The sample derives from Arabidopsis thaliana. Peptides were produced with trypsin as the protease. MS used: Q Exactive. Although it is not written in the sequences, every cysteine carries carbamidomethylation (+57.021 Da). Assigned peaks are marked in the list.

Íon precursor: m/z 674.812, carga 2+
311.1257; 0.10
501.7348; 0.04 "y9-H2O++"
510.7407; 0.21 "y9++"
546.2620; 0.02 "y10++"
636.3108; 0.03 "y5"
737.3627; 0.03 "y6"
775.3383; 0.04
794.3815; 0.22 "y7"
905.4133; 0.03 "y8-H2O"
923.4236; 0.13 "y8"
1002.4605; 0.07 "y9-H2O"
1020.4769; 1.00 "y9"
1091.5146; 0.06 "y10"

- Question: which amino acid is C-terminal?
  Arginine, symbol R.

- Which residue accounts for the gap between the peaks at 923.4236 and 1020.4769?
  The residue matching the gap of 97.0533 is proline (P), residue mass 97.0528.

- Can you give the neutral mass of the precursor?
  In daltons, 1347.609, from (m/z − 1.00728) × 2.

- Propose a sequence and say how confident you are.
  [Acetyl]-AGSAPEGTQFDAR
Match probability: 99%

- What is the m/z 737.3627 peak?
  The ion y6 gives the peak at m/z 737.3627; it corresponds to the last 6 residues (TQFDAR), charge 1+.

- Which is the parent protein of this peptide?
  Eukaryotic initiation factor 4A-1 (EIF4A1, P41376), residues 2 to 14; number of other genes with the same peptide: 2.

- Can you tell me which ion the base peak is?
  The m/z 1020.4769 peak is y9, meaning the last 9 residues (PEGTQFDAR), charge 1+.

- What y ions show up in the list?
  y5, y6, y7, y8, y9 and y10.